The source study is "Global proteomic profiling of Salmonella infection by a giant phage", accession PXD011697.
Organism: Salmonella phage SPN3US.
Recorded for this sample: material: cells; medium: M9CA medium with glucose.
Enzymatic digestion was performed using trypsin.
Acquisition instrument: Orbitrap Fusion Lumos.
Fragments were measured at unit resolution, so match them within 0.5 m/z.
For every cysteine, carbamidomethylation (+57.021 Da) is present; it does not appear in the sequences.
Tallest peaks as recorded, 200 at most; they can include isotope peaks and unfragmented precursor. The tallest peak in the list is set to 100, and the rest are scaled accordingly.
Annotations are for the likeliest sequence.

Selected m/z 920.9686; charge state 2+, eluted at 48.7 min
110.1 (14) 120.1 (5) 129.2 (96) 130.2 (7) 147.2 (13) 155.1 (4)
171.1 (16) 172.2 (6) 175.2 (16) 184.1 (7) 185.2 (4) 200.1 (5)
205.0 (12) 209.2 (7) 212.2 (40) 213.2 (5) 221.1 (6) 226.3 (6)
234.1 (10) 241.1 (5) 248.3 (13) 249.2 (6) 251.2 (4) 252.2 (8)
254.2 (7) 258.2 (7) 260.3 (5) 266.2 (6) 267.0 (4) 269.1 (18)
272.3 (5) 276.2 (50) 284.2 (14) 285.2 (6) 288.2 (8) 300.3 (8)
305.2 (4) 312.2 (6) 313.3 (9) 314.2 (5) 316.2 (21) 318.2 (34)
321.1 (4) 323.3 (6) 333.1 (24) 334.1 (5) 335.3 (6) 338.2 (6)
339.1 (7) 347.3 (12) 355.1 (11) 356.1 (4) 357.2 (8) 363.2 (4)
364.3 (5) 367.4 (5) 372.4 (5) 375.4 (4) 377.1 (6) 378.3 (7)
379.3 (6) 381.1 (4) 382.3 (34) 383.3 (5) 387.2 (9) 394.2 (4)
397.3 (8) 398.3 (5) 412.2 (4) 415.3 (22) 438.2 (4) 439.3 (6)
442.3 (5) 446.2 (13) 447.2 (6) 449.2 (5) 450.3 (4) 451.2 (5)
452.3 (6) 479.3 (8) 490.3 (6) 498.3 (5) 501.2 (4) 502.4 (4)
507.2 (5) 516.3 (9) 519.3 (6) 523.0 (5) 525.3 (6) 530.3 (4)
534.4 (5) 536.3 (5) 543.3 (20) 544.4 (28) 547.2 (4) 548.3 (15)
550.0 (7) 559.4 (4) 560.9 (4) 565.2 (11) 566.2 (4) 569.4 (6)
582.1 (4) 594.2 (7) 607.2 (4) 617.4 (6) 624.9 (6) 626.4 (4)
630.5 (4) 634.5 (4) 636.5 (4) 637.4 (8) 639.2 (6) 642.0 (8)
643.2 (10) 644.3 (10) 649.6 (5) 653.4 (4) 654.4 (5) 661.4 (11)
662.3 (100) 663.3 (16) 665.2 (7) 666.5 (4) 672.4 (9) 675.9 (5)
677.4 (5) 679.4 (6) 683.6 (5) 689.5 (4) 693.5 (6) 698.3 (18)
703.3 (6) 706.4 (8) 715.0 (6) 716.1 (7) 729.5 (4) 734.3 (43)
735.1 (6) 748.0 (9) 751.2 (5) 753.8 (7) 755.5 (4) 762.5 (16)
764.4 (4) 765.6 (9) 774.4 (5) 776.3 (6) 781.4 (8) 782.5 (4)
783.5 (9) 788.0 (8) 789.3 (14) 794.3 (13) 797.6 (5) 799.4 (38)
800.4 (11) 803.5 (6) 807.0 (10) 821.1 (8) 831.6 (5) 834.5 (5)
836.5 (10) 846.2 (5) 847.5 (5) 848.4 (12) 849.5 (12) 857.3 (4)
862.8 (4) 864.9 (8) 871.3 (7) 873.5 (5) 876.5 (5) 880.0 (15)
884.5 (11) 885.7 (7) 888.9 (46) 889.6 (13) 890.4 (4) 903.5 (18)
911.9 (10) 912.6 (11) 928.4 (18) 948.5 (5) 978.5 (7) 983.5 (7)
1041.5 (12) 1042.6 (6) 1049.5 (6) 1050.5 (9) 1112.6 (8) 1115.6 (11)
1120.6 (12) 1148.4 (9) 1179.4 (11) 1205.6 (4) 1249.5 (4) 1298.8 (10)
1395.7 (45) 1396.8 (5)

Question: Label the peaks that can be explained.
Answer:
y1	147.2
y2	248.3
y3	347.3
y4	565.2
y5	662.3
y6	799.4
y7	928.4
y8	1041.5
y9	1112.6
y11	1298.8
y12	1395.7
y12^2	698.3
y13^2	762.5
b2	171.1
b3	318.2
b4	446.2
b5	543.3
b7	729.5
b13^2	748.0
y1-H2O	129.2
y6-H2O	781.4
b5-H2O	525.3
precursor-H2O^2	911.9
imm H	110.1
y4 isotope	566.2
y5 isotope	663.3
y12 isotope	1396.8

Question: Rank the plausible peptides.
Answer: LGM[+15.9949]KPGEAIEHPW[+31.9898]VTK
Chance of being right: 90%

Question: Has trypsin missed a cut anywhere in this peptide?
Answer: Missed sites: 0.

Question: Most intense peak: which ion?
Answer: The peak at m/z 662.3 belongs to y5, i.e. the last 5 residues (PWVTK), charge 1+.

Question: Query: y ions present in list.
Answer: y1, y2, y3, y4, y5, y6, y7, y8, y9, y11, y12 and y13.